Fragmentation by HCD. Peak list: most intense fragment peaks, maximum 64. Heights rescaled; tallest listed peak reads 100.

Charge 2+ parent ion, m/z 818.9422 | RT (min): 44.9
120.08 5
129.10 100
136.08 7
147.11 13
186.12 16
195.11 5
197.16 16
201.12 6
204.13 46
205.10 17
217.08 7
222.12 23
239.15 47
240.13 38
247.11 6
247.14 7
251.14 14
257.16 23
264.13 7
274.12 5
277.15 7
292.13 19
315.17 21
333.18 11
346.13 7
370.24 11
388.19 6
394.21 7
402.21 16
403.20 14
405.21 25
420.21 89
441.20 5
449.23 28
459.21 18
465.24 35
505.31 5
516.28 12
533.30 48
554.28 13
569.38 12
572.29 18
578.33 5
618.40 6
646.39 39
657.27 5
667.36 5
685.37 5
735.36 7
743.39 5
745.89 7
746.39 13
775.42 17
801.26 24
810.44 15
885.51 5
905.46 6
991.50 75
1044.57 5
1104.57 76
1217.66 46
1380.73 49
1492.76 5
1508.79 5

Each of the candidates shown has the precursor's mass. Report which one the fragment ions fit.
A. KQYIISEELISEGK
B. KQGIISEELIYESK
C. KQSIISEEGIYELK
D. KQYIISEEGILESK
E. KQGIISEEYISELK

A
b and y ions that find a matching peak: 14 for A, 5 for B, 5 for C, 10 for D and 5 for E.

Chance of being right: 0.99
Fragment matches:
129.10	y1-H2O
136.08	imm Y
147.11	y1
186.12	y2-H2O
201.12	internal IS
204.13	y2
217.08	internal SE
239.15	b2-H2O
240.13	b2-NH3
257.16	b2
264.13	internal QY-CO
277.15	internal YI
292.13	internal QY
315.17	y3-H2O
333.18	y3
346.13	internal SEE
402.21	b3-H2O
403.20	b3-NH3
405.21	internal QYI
420.21	y4
459.21	internal ISEE
516.28	b4-NH3
533.30	y5
618.40	a5
646.39	b5
745.89	b13(2+)
746.39	y13-NH3(2+)
775.42	y7
810.44	precursor-NH3(2+)
991.50	b8
1104.57	b9
1217.66	b10
1380.73	y12
1508.79	y13